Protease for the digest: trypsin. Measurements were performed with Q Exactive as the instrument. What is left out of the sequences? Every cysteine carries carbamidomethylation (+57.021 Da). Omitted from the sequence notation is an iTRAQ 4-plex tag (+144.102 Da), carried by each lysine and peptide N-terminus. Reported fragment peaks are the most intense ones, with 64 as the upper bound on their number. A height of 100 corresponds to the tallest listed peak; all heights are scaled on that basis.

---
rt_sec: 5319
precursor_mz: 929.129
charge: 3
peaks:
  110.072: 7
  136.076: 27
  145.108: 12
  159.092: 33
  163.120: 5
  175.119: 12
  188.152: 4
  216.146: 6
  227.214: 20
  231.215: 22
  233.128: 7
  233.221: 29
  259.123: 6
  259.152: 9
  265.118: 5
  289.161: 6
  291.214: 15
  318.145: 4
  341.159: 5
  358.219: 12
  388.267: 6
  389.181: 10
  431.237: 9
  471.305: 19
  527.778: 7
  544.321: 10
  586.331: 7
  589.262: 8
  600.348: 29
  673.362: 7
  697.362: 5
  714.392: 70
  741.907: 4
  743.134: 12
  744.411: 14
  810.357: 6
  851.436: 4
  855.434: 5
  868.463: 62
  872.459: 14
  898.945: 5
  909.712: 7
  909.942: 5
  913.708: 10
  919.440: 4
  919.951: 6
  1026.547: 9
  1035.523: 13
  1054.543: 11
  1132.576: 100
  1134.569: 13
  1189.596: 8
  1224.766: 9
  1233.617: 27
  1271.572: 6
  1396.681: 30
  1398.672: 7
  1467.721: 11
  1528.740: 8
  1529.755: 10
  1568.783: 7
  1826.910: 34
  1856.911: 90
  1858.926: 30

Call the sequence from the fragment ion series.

The precursor at m/z 929.129 with charge 3+ has a neutral mass of 2784.365 Da.

y series | from C-terminus | start H2O + H+ (19.018):
y1 175.119: +156.101 = R
y? 431.237: +256.118 = a gap consistent with Q + Q
y? 544.321: +113.084 = L/I
y? 673.362: +129.041 = E
y? 872.459: +199.097 = perhaps A + Q (order unknown)
y? 1035.523: +163.064 = Y
y? 1132.576: +97.053 = P
y? 1233.617: +101.041 = T
y? 1396.681: +163.064 = Y
y? 1467.721: +71.040 = A
y? 1568.783: +101.062 = T
Last y ion to MH+: 1216.59 = unidentified residues

b series from the N-terminal end, starting value H+ (1.007):
b1 259.152: +258.145 = N with the terminal +144.10
b2 358.219: +99.067 = V
b3 471.305: +113.086 = L/I
b4 600.348: +129.043 = E
b5 714.392: +114.044 = N
b7 868.463: +154.071 = perhaps G + P (order unknown)
b8 1054.543: +186.080 = W

From b 1054.543, y 1568.783 and the neutral mass: 163.05 = Y

Together the steps give NVLEN<gap 154.071>WYTAYTPY<gap 199.097>EL<gap 256.118>R, with each open stretch written as its mass. I and L are not distinguished.

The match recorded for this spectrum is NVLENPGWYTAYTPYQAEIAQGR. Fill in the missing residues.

PG accounts for the 154.071 gap (calc. 154.074).
QA accounts for the 199.097 gap (calc. 199.096).
AQG accounts for the 256.118 gap (calc. 256.117).
Peptide mass: 2784.363 Da (calculated).

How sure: high, 99%
Annotated peaks: 136.08 (imm. Y), 145.11 (intact tag), 159.09 (imm. W), 175.12 (y1), 259.15 (b1), 265.12 (YT internal), 341.16 (PGW internal), 358.22 (b2), 389.18 (PYQ internal), 431.24 (y4), 471.31 (b3), 544.32 (y5), 589.26 (PYQAE internal), 600.35 (b4), 673.36 (y6), 697.36 (b5-17), 714.39 (b5), 851.44 (b7-17), 855.43 (y8-17), 868.46 (b7), 872.46 (y8), 1026.55 (a8), 1035.52 (y9), 1054.54 (b8), 1132.58 (y10), 1233.62 (y11), 1396.68 (y12), 1467.72 (y13), 1568.78 (y14)